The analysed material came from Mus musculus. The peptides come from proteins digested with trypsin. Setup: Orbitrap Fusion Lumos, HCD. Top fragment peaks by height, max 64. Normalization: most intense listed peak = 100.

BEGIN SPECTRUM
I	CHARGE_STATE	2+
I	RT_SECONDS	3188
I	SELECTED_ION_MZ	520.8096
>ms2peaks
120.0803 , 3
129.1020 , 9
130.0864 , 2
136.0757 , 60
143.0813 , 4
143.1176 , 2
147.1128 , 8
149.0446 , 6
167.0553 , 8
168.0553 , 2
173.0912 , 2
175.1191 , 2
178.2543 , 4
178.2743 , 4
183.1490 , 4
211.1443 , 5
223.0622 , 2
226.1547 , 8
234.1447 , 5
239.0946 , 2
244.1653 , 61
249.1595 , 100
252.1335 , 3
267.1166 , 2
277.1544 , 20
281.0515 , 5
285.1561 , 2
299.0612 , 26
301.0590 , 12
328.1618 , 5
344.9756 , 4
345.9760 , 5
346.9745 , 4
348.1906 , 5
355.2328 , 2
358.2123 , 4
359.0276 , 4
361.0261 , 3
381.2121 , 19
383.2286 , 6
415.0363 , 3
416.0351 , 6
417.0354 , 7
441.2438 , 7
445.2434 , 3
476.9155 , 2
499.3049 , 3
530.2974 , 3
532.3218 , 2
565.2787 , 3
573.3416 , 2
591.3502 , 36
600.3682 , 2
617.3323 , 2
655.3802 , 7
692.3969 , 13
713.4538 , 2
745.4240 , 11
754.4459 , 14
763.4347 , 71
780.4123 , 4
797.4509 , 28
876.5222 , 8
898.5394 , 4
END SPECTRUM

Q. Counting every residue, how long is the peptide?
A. 9 amino acid residues.

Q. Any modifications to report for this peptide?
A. Yes, it has carbamylation on the N-terminus.

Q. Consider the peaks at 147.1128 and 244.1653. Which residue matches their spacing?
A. Measured gap 97.0525 versus residue mass 97.0528: a match to proline (P).

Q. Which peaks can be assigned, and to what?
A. 147.1128 -> y1, 244.1653 -> y2, 600.3682 -> y5, 713.4538 -> y6, 898.5394 -> y8, 143.0813 -> b1, 328.1618 -> b3, 441.2438 -> b4, 797.4509 -> b7, 129.1020 -> y1-H2O, 130.0864 -> y1-NH3, 226.1547 -> y2-H2O

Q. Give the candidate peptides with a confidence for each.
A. (carb)-VGQLLKDPK - good

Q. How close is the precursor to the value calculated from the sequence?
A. Taking 520.8086 as the calculated m/z, the error equals +2.0 ppm.

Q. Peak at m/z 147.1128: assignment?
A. Assignment for m/z 147.1128: y1, i.e. the last residue (K), charge 1+.